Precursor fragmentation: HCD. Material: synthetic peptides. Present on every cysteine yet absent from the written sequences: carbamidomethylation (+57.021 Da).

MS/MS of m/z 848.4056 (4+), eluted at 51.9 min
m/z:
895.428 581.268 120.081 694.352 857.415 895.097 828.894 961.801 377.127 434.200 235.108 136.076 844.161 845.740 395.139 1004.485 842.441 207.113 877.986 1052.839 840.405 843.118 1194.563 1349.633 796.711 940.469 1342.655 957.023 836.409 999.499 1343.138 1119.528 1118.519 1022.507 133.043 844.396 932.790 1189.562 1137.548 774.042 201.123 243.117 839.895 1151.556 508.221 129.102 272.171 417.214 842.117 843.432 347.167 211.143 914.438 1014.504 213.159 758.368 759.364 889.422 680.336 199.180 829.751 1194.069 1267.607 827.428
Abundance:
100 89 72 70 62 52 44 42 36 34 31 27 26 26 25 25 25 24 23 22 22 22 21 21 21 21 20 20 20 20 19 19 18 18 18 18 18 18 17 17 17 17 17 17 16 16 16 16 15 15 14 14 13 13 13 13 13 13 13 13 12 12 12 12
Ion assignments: {"y3 +GDR": 347.167, "y4 +S": 434.200, "y5 +F": 581.268, "y6 +I": 694.352, "y7 +Y": 857.415, "y8 +F": 1004.485, "y9 +N": 1118.519, "y10 +A": 1189.562, "y14²⁺": 828.894, "y23³⁺": 895.097, "y24³⁺ +L": 932.790, "y25³⁺ +S": 961.801, "y26³⁺ +L": 999.499, "y27³⁺ +C": 1052.839, "b2 +FS": 235.108, "b3 +C": 395.139, "b4 +L": 508.221, "b20³⁺": 758.368, "b21²⁺ +N": 1194.069, "b22²⁺ +F": 1267.607, "b3-H2O": 377.127, "a2": 207.113, "int LS": 201.123, "int LP": 211.143, "imm(F)": 120.081, "imm(C(cam))": 133.043, "imm(Y)": 136.076, "y23³⁺ 13C": 895.428, "y9 13C": 1119.528, "b21²⁺ 13C": 1194.563}
Best candidate: FSCLSLPSSLDYRHAPPCLANFYIFSGDR [0.99]
Mods: only the fixed ones
Elemental formula: C153H224N40O44S2
Theoretical neutral mass: 3389.5962 Da
Explained intensity: 62%
Residues the ladder does not order: F1-S2, P7-A15, P16-L19, G27-R29